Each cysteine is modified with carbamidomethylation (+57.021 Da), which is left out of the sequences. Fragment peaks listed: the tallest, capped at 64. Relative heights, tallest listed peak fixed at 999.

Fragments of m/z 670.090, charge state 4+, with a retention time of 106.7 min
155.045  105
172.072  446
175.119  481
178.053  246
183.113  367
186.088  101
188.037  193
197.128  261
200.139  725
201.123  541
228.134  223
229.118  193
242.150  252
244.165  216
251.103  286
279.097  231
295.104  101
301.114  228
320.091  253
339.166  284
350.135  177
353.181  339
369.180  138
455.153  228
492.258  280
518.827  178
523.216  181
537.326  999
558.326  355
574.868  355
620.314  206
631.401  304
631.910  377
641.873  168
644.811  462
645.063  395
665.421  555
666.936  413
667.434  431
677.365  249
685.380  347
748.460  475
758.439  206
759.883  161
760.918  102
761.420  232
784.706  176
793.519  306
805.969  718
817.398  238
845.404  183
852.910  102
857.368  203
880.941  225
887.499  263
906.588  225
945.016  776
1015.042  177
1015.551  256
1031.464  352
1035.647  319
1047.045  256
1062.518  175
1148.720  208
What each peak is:
| m/z | ion |
|---|---|
| 175.12 | y1 |
| 537.33 | y4 |
| 665.42 | y5 |
| 793.52 | y6 |
| 906.59 | y7 |
| 1035.65 | y8 |
| 1148.72 | y9 |
| 574.87 | y9^2 |
| 631.40 | y10^2 |
| 666.94 | y11^2 |
| 748.46 | y12^2 |
| 805.97 | y13^2 |
| 887.50 | y14^2 |
| 945.02 | y15^2 |
| 1047.05 | y17^2 |
| 172.07 | b2 |
| 1015.04 | y17-64^2 |
| 155.05 | b2-17 |
| 455.15 | b5-17 |
| 1062.52 | b19-17^2 |
| 301.11 | internal-AND |
| 320.09 | internal-GM(ox)D |
| 350.14 | internal-DYA |
| 667.43 | y11^2 13C |
| 1015.55 | y17-64^2 13C |
Best hit: GNANDIGM(ox)DYDYALLELKKPHKR (99%)
PTMs: oxidation on M8
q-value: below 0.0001
Protein match: Serine protease 23 (Prss23, Q9D6X6)
Position in protein: 235-257
Taxon: Mus musculus
Measured neutral mass: 2676.331 Da
Stretches of unproven order: G1-N2, A3-I6, G7-M8, P20-K22

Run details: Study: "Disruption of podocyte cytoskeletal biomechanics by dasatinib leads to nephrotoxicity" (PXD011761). Species sampled: Mus musculus. The sample was digested using trypsin. The peptides were measured on Q Exactive.